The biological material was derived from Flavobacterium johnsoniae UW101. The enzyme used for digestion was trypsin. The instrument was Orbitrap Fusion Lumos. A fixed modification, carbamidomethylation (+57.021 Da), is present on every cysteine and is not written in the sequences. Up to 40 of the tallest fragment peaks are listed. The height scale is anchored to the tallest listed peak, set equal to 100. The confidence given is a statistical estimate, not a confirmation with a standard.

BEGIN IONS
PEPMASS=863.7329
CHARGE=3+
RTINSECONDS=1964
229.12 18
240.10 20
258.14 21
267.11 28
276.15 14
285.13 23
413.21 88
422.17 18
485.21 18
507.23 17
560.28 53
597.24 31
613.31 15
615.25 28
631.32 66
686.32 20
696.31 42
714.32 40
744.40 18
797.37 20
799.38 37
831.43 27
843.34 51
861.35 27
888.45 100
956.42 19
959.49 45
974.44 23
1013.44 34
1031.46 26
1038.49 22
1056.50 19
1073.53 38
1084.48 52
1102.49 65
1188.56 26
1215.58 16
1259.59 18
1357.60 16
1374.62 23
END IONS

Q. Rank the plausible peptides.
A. EQGYHVM(ox)IGAIDADNAGSIAFHEK - 99%

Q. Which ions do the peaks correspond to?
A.
888.45	y8
413.21	y3
631.32	y5
1102.49	b10
560.28	y4
1084.48	b10-18
843.34	b7-18
959.49	y9
696.31	b6-18
714.32	b6
1073.53	y10
799.38	y16-18(2+)
1013.44	b9-18
597.24	b5-18
615.25	b5
267.11	HE internal
861.35	b7
831.43	y7
1031.46	b9
1188.56	y11
974.44	b8
285.13	FH internal
1374.62	y13
1038.49	b10-64
258.14	y2-18
240.10	b2-18
686.32	a6
956.42	b8-18
1056.50	y20(2+)
744.40	y6
1259.59	y12
422.17	b7-18(2+)
229.12	ID internal
485.21	AFHE internal
507.23	b9-18(2+)
1215.58	b11
1357.60	y13-17
613.31	y5-18
276.15	y2

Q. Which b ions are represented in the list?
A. b5, b6, b7, b8, b9, b10 and b11.

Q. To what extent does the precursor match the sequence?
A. From the calculated m/z, 863.7395, an error of -7.6 ppm follows.

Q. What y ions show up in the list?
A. y2, y3, y4, y5, y6, y7, y8, y9, y10, y11, y12, y13 and y20.

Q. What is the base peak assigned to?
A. The peak at m/z 888.45 is y8: the last 8 residues (GSIAFHEK), charge 1+.